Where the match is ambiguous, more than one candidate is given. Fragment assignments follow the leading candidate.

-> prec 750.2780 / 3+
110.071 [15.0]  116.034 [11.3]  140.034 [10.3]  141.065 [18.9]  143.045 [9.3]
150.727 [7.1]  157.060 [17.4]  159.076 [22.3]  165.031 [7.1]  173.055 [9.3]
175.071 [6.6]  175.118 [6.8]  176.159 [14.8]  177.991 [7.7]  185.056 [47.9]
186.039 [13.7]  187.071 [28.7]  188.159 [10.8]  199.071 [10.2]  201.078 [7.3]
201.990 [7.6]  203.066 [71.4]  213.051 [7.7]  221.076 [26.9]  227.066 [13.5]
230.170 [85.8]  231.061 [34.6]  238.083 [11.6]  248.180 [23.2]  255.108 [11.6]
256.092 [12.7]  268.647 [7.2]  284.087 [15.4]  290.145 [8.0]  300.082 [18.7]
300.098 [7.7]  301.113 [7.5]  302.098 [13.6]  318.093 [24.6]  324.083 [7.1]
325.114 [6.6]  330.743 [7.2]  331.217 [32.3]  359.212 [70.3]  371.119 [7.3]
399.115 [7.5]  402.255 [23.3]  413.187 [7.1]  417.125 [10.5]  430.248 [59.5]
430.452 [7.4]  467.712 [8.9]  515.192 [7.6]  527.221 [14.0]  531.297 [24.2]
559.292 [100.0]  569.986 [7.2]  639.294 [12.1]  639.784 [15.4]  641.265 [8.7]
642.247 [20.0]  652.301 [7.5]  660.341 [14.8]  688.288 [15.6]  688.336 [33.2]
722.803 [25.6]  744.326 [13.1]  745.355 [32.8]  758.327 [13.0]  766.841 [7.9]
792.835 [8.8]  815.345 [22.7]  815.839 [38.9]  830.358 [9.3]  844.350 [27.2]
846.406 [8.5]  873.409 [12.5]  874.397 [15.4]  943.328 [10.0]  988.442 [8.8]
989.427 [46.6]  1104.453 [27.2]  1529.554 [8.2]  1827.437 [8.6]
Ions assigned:
221.076 → y2+ +DS
359.212 → b1+ +(tmt)-E
430.248 → b2+ +A
559.292 → b3+ +E
688.336 → b4+ +E
745.355 → b5+ +G
874.397 → b6+ +E
989.427 → b7+ +D
1104.453 → b8+ +D
688.288 → b10++ +RD
203.066 → y2-H2O+
318.093 → y3-H2O+
722.803 → b11-H3PO4++
758.327 → b12-H3PO4++
815.345 → b13-H3PO4++
331.217 → a1+
402.255 → a2+
531.297 → a3+
660.341 → a4+
846.406 → a6+
159.076 → EG-CO internal
187.071 → EG internal
231.061 → DD internal
284.087 → GED-H2O internal
301.113 → NGE internal
302.098 → GED internal
417.125 → GEDD internal
230.170 → whole tag
Best candidate: (tmt)-EAEEGEDDRDS(ph)ANGEDDS
How sure: confident
Mods: a TMT 6/10/11-plex tag on the N-terminus and phosphorylation on S11
Molecular formula: C79[13C]4H127N23[15N]O47P
Taxon: Homo sapiens
Precursor neutral mass: 2247.812 Da
Residues the ladder does not order: R9-D10, S11-D16, D17-S18

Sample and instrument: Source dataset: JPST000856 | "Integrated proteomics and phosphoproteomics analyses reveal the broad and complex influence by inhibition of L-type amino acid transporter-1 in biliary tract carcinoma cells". This one is from Homo sapiens. Conditions of this sample: strain: KKU-213; material: biliary tract cancer cells; extract: IMAC phosphopeptide enrichment. Digestion enzyme: trypsin. MS used: Q Exactive.